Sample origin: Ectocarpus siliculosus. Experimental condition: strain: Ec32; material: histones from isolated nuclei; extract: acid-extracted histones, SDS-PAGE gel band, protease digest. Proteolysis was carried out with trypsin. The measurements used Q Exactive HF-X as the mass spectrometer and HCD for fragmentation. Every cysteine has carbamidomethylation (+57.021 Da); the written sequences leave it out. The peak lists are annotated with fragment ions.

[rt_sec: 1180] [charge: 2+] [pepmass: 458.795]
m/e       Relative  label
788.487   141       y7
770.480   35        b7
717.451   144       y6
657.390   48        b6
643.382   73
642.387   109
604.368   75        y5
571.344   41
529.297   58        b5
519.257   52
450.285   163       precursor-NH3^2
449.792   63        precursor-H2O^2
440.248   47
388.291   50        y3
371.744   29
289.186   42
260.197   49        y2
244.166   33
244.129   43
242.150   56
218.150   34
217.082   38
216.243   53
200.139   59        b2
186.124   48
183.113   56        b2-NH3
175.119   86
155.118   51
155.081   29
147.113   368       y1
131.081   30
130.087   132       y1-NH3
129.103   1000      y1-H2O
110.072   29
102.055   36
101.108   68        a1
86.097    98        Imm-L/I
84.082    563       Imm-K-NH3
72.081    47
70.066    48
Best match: KALTDKIK (prob. 99%)
Calculated mass: 915.5753 Da
Intensity explained: 75%
Stretches of unproven order: T4-D5